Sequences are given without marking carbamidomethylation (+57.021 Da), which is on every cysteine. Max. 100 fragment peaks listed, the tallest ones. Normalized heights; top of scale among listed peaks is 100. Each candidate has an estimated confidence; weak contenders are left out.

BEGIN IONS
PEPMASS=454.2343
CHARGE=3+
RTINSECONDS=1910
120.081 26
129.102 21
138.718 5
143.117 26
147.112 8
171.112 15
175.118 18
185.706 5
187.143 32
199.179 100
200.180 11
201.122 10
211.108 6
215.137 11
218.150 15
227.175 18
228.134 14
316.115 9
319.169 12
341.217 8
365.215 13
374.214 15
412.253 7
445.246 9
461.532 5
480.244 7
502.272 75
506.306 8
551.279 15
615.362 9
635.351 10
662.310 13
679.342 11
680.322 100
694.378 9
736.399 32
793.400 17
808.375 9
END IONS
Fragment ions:
- y1 +R, 175.118
- y3 +AQ, 374.214
- y4 +A, 445.246
- y5 +G, 502.272
- y6 +L, 615.362
- b2 +IN, 228.134
- b3 +I, 341.217
- b4 +A, 412.253
- b2-NH3, 211.108
Best match: INIASCSLGAAQR (90%)
Formula: C55H97N19O19S
Calculated mass: 1359.6929 Da
Error: -8.7 ppm
Backbone bonds with an ion: 8 of 12
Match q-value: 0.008
Organism: Caenorhabditis elegans
Neutral mass: 1359.681 Da
Residues whose order the peaks leave open: I1-N2, S5-S7, A11-Q12

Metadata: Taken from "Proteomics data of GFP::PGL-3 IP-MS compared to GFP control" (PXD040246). Sample from Caenorhabditis elegans. Proteins were proteolysed with trypsin. Fragmentation by HCD; spectra measured on Orbitrap Exploris 480.